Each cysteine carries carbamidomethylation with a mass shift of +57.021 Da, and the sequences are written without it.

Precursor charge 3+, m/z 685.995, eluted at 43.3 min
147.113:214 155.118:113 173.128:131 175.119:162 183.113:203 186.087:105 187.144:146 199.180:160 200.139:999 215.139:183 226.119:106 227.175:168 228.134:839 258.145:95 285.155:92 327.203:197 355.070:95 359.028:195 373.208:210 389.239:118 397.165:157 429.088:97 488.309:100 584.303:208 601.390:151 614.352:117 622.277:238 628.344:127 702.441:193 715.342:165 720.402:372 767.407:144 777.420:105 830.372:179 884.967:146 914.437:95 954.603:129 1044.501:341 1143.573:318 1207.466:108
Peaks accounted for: y1 +K at 147.113, y3 +LE at 389.239, y4 +V at 488.309, y5 +I at 601.390, y6 +T at 702.441, b3 +VCH at 397.165, b5 +PQ at 622.277, b10 at 1207.466, y2-H2O at 258.145
Proposed sequence: VCHPQPEDEDFTIVLEK - 99%
PTMs: only the fixed ones | Observed mass: 2054.963 Da

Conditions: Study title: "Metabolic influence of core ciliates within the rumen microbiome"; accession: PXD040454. Taxon: Capra hircus. Conditions of this sample: material: rumen fluid. Peptides were produced with trypsin as the protease. Mass spectrometer: Q Exactive HF.